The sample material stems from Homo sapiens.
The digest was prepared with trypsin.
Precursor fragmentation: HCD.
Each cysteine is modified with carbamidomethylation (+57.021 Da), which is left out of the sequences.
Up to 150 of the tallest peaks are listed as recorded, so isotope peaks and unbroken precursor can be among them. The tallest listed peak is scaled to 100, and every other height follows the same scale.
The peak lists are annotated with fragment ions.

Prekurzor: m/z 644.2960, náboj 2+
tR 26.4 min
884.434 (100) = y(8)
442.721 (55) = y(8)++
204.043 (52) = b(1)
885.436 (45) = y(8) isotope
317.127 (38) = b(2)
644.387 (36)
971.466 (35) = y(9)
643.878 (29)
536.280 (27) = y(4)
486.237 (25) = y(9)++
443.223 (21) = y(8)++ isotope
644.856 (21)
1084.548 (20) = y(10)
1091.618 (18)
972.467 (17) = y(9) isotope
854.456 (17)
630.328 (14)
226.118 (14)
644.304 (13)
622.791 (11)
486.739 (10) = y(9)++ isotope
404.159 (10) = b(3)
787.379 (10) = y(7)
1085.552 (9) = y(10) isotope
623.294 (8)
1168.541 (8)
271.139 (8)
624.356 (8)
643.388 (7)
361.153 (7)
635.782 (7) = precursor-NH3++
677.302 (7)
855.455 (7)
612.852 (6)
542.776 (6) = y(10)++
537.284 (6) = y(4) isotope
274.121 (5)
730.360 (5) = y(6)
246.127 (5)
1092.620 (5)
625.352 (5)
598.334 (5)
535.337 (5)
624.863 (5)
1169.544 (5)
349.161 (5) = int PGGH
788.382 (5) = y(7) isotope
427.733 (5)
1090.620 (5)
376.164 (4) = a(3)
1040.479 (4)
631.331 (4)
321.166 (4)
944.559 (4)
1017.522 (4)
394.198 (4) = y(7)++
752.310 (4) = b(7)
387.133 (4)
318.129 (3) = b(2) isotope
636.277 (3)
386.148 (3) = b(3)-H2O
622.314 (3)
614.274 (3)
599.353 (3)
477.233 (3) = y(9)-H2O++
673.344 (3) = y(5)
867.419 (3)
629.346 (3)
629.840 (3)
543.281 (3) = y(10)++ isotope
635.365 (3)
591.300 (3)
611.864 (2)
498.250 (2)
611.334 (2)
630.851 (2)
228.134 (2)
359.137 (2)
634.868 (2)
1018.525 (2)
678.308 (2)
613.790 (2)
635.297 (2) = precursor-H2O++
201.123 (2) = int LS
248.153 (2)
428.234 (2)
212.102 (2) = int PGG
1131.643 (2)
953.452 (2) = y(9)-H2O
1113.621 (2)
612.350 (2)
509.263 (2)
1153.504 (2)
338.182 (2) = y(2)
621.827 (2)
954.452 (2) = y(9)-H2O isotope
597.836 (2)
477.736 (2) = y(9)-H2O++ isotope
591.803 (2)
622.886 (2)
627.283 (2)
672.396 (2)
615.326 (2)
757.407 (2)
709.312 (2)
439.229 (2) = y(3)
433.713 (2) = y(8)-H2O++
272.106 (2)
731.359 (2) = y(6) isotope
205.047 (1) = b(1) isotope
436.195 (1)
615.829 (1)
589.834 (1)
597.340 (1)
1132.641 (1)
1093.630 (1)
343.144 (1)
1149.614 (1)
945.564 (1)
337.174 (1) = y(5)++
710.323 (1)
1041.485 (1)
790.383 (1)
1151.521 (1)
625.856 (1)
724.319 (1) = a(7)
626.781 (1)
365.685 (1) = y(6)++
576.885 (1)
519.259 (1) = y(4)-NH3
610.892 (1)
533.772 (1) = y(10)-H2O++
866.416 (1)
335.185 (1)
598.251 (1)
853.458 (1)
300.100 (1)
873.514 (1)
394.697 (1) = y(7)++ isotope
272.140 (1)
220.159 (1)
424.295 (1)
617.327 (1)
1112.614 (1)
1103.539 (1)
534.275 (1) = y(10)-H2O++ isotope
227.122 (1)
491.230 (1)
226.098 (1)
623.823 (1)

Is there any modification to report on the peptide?
Yes, the peptide has carbamylation on the N-terminus.

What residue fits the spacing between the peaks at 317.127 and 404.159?
The gap is 87.032, which matches serine (S), residue mass 87.032.

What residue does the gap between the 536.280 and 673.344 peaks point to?
The gap amounts to 137.064; the matching residue is histidine (H) at residue mass 137.059.

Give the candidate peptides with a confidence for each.
[+43.0058]-CLSPGGHPTYR (confidence 99%)

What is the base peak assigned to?
m/z: 884.434 | Ion: y(8) | Description: the last 8 residues (PGGHPTYR), charge 1+

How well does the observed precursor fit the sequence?
The deviation from the calculated m/z of 644.2986 is -4.0 ppm.